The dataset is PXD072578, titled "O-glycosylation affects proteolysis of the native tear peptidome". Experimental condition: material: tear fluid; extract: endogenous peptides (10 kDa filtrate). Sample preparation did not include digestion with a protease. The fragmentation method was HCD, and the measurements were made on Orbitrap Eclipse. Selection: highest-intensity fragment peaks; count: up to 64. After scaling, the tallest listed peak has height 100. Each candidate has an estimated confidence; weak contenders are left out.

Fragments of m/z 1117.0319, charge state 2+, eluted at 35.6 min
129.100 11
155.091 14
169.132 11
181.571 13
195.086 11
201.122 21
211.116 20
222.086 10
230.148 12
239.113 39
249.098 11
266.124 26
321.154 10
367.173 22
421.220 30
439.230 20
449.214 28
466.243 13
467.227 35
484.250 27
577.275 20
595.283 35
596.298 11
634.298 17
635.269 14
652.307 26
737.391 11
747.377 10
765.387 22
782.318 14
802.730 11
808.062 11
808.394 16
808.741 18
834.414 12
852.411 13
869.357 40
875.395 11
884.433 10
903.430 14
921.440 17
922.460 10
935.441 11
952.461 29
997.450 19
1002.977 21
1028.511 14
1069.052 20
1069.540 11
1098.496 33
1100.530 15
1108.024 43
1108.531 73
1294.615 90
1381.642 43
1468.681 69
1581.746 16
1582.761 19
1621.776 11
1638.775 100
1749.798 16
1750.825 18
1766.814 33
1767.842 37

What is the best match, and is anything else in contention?
  EVTHQGLSSPVTKSFNRGEC[+57.0215] (prob. 99%)

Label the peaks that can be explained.
| m/z | ion |
|---|---|
| 1638.775 | y15 |
| 1294.615 | y11 |
| 1108.531 | parent-NH3²⁺ |
| 1468.681 | y13 |
| 1381.642 | y12 |
| 1108.024 | parent-H2O²⁺ |
| 869.357 | y7 |
| 239.113 | int. TH |
| 467.227 | b4 |
| 595.283 | b5 |
| 1098.496 | y9 |
| 952.461 | y17²⁺ |
| 449.214 | b4-H2O |
| 266.124 | int. HQ |
| 652.307 | b6 |
| 765.387 | b7 |
| 367.173 | int. THQ |
| 1002.977 | y18²⁺ |
| 201.122 | a2 |
| 577.275 | b5-H2O |
| 439.230 | a4 |
| 1582.761 | y14 13C |
| 997.450 | y8 |
| 634.298 | b6-H2O |
| 921.440 | b9-H2O |
| 1581.746 | y14 |
| 1749.798 | y16-NH3 |
| 635.269 | y5 |
| 782.318 | y6 |
| 852.411 | b8 |
| 466.243 | int. VTHQ |
| 834.414 | b8-H2O |
| 230.148 | int. TK |
| 1621.776 | y15-NH3 |
| 737.391 | a7 |
| 747.377 | b7-H2O |

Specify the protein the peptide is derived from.
Immunoglobulin kappa constant (IGKC, P01834), residues 88 to 107; the same sequence is also encoded elsewhere (other genes: 1).